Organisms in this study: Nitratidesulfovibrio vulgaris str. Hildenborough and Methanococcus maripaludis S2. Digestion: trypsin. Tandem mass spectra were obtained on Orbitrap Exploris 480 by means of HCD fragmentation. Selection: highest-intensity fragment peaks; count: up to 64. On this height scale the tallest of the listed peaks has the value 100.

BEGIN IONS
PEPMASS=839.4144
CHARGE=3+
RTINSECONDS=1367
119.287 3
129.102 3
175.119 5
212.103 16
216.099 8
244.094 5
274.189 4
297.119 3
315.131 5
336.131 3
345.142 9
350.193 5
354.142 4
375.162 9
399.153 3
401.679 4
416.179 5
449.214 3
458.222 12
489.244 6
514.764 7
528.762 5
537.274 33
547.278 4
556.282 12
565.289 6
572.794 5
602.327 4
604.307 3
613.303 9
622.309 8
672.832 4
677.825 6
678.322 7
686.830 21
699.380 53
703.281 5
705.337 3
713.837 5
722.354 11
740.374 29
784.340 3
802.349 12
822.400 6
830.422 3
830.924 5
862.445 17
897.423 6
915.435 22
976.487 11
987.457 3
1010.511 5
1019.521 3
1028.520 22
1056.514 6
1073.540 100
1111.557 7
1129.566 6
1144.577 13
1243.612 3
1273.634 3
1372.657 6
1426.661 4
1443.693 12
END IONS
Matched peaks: y9+ at 1073.54; y6+ at 699.38; y9++ at 537.27; b9+ at 1028.52; b8+ at 915.44; b12++ at 686.83; y7+ at 862.45; int PN at 212.10; y10+ at 1144.58; b7+ at 802.35; b10-H2O++ at 556.28; b8++ at 458.22; b13+ at 1443.69; y8+ at 976.49; b13++ at 722.35; b11-H2O++ at 613.30; int TNE at 345.14; int TN at 216.10; b11++ at 622.31; b9++ at 514.76; b10-H2O+ at 1111.56; b12-NH3++ at 678.32; b10++ at 565.29; b12-H2O++ at 677.83; b12+ at 1372.66; y9-NH3+ at 1056.51; y4+ at 489.24; b10+ at 1129.57; b8-H2O+ at 897.42; y10++ at 572.79; int NE at 244.09; b9-H2O+ at 1010.51; y9-NH3++ at 528.76; b13-NH3++ at 713.84; int TNEA at 416.18; int NEA at 315.13; b6+ at 703.28; y1+ at 175.12; y6++ at 350.19; b7++ at 401.68; b3+ at 354.14; y5+ at 602.33; b13-NH3+ at 1426.66; b7-H2O+ at 784.34; b8-H2O++ at 449.21; int NEA-H2O at 297.12; b11+ at 1243.61; b3-H2O+ at 336.13
Match: ESHPHDVLITNEAPNYPINAER
Chance of being right: 99%
Runners-up: none close
Theoretical neutral mass: 2515.2092 Da
Explained intensity: 86%
Backbone bonds with an ion: 15 of 21
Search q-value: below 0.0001
Measured neutral mass: 2515.221 Da
Order not shown by the fragments: E1-H3, P4-D6, N19-E21